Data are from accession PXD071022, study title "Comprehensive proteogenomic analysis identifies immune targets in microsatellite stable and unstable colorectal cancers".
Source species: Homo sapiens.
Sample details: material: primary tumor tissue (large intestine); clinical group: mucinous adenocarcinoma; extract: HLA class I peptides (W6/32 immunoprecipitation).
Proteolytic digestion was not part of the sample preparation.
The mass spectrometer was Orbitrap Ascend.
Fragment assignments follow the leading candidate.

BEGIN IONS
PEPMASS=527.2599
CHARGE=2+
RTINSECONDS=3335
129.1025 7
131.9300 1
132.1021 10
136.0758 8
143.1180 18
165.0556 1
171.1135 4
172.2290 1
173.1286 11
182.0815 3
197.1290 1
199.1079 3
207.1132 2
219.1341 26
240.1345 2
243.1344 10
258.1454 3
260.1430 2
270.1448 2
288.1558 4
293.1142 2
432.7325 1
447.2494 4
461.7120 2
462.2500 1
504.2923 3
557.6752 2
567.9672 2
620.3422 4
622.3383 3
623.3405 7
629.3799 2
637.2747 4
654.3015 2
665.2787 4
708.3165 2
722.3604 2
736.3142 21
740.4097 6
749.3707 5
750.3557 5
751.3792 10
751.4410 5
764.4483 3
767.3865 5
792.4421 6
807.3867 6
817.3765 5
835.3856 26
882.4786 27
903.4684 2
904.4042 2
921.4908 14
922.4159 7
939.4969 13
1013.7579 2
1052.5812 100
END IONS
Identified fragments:
* 132.1021 = y(1)+ +I
* 219.1341 = y(2)+ +S
* 258.1454 = b(2)+ +KE
* 665.2787 = b(5)+ +YED
* 736.3142 = b(6)+ +A
* 835.3856 = b(7)+ +V
* 922.4159 = b(8)+ +S
* 461.7120 = b(8)++
* 240.1345 = b(2)-H2O+
* 817.3765 = b(7)-H2O+
* 904.4042 = b(8)-H2O+
* 708.3165 = a(6)+
* 807.3867 = a(7)+
* 136.0758 = immonium Y
Likeliest peptide: KEYEDAVSI
Est. probability: 99%
Calculated mass: 1052.5026 Da | Mass error: +2.5 ppm | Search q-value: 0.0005 | Protein: Calcium-transporting ATPase type 2C member 2 (ATP2C2, O75185) | Position in protein: 129-137 | Taxon: Homo sapiens | Precursor neutral mass: 1052.505 Da
Further peaks fit a co-eluting peptide: GLMKKAYEL, 2+, precursor 526.80. Ions: b(2)+ 171.1135, y(5)+ 623.3405, b(6)+ 629.3799, y(6)+ 751.4410, b(7)+ 792.4421, y(7)+ 882.4786, b(8)+ 921.4908